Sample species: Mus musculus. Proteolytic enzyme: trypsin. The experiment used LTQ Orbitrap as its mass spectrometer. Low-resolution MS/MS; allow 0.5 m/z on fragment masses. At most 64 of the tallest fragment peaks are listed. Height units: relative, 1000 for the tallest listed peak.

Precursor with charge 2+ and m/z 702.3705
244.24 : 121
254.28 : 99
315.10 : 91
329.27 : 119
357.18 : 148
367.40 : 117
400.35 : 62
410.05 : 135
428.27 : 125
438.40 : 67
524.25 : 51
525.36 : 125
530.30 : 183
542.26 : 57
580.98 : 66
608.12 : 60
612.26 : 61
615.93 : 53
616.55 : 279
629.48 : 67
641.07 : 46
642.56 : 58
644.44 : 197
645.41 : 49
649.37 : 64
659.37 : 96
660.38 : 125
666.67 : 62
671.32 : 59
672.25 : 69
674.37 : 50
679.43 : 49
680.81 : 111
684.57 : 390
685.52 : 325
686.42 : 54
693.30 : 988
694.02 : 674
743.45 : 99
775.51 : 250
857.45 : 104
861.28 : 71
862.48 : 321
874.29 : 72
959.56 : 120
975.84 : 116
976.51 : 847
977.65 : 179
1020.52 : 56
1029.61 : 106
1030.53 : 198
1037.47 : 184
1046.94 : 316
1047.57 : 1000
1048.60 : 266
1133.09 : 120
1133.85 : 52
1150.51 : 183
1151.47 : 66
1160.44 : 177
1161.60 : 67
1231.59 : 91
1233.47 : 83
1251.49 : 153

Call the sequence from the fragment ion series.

The precursor at m/z 702.3705 with charge 2+ has a neutral mass of 1402.726 Da.

Stepping through the y ions from the C-terminus, beginning from water plus a proton (19.018):
y? 254.28: +235.26 = a stretch of undetermined residues
y? 367.40: +113.12 = L/I
y? 530.30: +162.90 = Y
y? 644.44: +114.14 = N
y? 775.51: +131.07 = M
y? 862.48: +86.97 = S
y? 976.51: +114.03 = N
y? 1047.57: +71.06 = A
y? 1160.44: +112.87 = L/I
y? 1231.59: +71.15 = A
Beyond the last y ion, up to the whole peptide (MH+): 172.14 = a gap (could be A + T, or D + G, in either order)

b ions in order from the N-terminus, measured from a proton (1.007):
b? 244.24: +243.23 = a gap (could be D + K/Q, or E + N, or G + W, or R + S, in either order)
b? 357.18: +112.94 = L/I
b? 428.27: +71.09 = A
b? 542.26: +113.99 = N
b? 629.48: +87.22 = S
b? 874.29: +244.81 = a gap (could be M + N, in either order)
b? 1037.47: +163.18 = Y
b? 1150.51: +113.04 = L/I
b? 1251.49: +100.98 = T
Spacing between the final b ion and MH+ minus water: 134.23 = a stretch of undetermined residues

Combined: <172.14>ALANSMNYLT<134.23>. These steps give only the mass of each gap. Any L could be I.

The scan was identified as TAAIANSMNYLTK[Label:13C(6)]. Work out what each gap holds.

- TA: calculated 172.085, observed 172.14
- K[Label:13C(6)]: calculated 134.115, observed 134.23
The whole peptide comes to 1402.722 Da, against 1402.726 measured.

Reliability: confident, 99%
Fragment assignments: 244.24: b3, 254.28: y2, 329.27: a4, 357.18: b4, 367.40: y3, 400.35: a5, 428.27: b5, 525.36: b6-NH3, 530.30: y4, 542.26: b6, 580.98: y10(2+), 612.26: b7-NH3, 616.55: y11(2+), 629.48: b7, 644.44: y5, 645.41: y5 13C, 693.30: precursor-H2O(2+), 743.45: b8-NH3, 775.51: y6, 857.45: b9-NH3, 862.48: y7, 874.29: b9, 959.56: y8-NH3, 976.51: y8, 977.65: y8 13C, 1020.52: b10-NH3, 1029.61: y9-H2O, 1030.53: y9-NH3, 1037.47: b10, 1047.57: y9, 1048.60: y9 13C, 1150.51: b11, 1151.47: b11 13C, 1160.44: y10, 1161.60: y10 13C, 1231.59: y11, 1233.47: b12-H2O, 1251.49: b12